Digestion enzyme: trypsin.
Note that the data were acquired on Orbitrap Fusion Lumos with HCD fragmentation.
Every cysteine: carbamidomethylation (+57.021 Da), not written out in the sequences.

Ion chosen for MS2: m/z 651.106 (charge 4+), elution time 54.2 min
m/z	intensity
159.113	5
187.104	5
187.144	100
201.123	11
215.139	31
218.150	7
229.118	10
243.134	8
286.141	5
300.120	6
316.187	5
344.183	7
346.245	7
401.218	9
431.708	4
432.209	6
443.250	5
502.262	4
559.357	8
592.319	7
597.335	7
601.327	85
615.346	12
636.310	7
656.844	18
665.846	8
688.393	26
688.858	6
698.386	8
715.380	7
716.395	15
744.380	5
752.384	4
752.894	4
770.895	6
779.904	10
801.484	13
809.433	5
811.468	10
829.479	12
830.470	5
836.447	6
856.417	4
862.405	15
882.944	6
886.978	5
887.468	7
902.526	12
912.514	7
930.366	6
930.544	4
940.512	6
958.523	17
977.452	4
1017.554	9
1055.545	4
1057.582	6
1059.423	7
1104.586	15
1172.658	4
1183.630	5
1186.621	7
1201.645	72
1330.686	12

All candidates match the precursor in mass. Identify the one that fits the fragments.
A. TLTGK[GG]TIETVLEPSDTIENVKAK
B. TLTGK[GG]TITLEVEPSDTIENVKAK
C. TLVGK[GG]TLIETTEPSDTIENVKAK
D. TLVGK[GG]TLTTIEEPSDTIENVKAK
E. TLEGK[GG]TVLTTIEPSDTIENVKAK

B, i.e. TLTGK[GG]TITLEVEPSDTIENVKAK. Matches (b and y ions) = 20 for A, 23 for B, 15 for C, 15 for D and 17 for E.

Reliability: confident, 99%
Explained peaks:
a2: 187.144
y11^2: 601.327
y11: 1201.645
b2: 215.139
y6: 688.393
y12-H2O^2: 656.844
y10: 1104.586
b6: 716.395
y7: 801.484
b5: 615.346
y8: 902.526
b7: 829.479
y12: 1330.686
y2-NH3: 201.123
y14^2: 779.904
b7-H2O: 811.468
int. EV: 229.118
y9: 1017.554
y11^3: 401.218
b6-H2O: 698.386
int. LE: 243.134
y12^2: 665.846
y5: 559.357
y3: 346.245
int. TLE: 344.183
b5-H2O: 597.335
b8-H2O: 912.514
y13^2: 715.380
y11-H2O^2: 592.319
y2: 218.150
int. PSD: 300.120
y14-H2O^2: 770.895
y15^2: 836.447
y8-NH3^2: 443.250
y11-H2O: 1183.630
b3: 316.187
y16^2: 886.978
int. TGK[GG]T: 502.262
b10: 1172.658